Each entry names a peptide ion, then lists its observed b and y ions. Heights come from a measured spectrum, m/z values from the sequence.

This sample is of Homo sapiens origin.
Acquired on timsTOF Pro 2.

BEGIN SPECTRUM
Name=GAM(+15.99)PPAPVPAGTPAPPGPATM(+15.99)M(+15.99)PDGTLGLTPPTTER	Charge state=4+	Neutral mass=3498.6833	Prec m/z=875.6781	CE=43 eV
Peak m/z,Height,annotation
373.154,19,b4
541.244,24,b6
603.310,33,y5
638.297,41,b7
700.362,44,y6
727.878,36,y14²⁺
737.365,44,b8
801.396,59,y15²⁺
801.410,36,y7
905.455,100,b10
914.494,40,y8
962.476,33,b11
971.516,40,y9
1063.524,35,b12
1086.519,25,y21²⁺
1219.091,22,y24²⁺
END SPECTRUM

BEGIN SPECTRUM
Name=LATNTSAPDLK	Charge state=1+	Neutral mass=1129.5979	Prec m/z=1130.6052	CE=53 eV
Peak m/z,Height,annotation
472.277,40,y4
543.314,100,y5
630.346,43,y6
871.416,31,b9
946.484,30,y9
984.500,43,b10
END SPECTRUM

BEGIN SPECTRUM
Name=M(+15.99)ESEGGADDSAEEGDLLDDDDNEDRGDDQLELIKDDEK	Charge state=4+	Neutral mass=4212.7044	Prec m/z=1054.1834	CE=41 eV
Peak m/z,Height,annotation
277.085,94,b2
550.181,100,b5
607.203,41,b6
673.346,91,y11²⁺
747.388,64,y6
1102.599,40,y9
1246.531,85,y21²⁺
END SPECTRUM

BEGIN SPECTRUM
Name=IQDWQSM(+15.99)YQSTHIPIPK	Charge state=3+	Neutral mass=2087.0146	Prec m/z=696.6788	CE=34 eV
Peak m/z,Height,annotation
242.150,66,b2
244.166,14,y2
357.250,70,y3
454.302,100,y4
671.315,66,b5
704.445,38,y6
709.361,59,y12²⁺
805.493,68,y7
866.430,76,y14²⁺
892.525,62,y8
905.382,13,b7
922.935,49,b15²⁺
923.943,70,y15²⁺
987.973,76,y16²⁺
1020.584,57,y9
END SPECTRUM